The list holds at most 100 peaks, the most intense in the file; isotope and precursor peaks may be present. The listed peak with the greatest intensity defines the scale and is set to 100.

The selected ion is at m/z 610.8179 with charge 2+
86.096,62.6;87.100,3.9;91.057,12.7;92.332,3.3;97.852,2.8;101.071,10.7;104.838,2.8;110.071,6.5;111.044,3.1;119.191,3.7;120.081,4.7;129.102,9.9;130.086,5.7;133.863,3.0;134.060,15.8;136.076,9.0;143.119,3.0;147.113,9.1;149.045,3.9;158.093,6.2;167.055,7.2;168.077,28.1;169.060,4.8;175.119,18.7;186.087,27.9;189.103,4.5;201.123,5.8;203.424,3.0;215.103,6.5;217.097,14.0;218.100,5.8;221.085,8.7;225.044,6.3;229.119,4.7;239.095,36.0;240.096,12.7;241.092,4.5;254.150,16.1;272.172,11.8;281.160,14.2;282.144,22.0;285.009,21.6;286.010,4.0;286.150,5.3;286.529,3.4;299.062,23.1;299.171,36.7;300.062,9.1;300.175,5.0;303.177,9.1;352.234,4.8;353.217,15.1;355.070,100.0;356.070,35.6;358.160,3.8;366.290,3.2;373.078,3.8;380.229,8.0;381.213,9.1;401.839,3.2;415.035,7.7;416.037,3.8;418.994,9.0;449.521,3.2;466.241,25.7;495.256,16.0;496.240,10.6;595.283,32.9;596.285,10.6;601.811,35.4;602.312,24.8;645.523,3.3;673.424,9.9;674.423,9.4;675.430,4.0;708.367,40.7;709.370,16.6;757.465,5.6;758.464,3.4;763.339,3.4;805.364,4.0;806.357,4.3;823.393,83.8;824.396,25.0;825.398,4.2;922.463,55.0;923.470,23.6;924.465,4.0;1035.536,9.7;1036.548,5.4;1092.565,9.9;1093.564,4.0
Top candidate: QGIVDIEYQR (0.99)
Modified residues: none; Molecular formula: C53H85N15O18; Precursor mass error: +1.3 ppm; Cleavages seen: 9 of 9; Residues the ladder does not order: none
Fragment ions: y1+ +R (175.119), y2+ +Q (303.177), y3+ +Y (466.241), y4+ +E (595.283), y5+ +I (708.367), y6+ +D (823.393), y7+ +V (922.463), y9+ +GI (1092.565), b2+ +QG (186.087), b3+ +I (299.171), y2-NH3+ (286.150), b2-H2O+ (168.077), b2-NH3+ (169.060), b3-H2O+ (281.160), b3-NH3+ (282.144), b4-H2O+ (380.229), b4-NH3+ (381.213), b5-H2O+ (495.256), b5-NH3+ (496.240), a1+ (101.071), a2+ (158.093), precursor-H2O++ (601.811), internal DI-CO (201.123), internal VD (215.103), internal DI (229.119), internal DIE (358.160), immonium L/I (86.096), immonium Y (136.076), immonium L/I M+1 (87.100), b3+ M+1 (300.175), y4+ M+1 (596.285), precursor-H2O++ M+1 (602.312), y5+ M+1 (709.370), y6+ M+1 (824.396), y6+ M+2 (825.398), y7+ M+1 (923.470), y9+ M+1 (1093.564)

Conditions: Conditions of this sample: organism: Arabidopsis thaliana; strain: Columbia; material: native 2D gel piece of submerged culture medium; genotype: wild type; medium: B5 liquid medium with 1% sucrose; extract: in-gel Lys-C/trypsin digest. Enzymatic digestion was performed using trypsin. How were the spectra acquired? On Q Exactive, using HCD.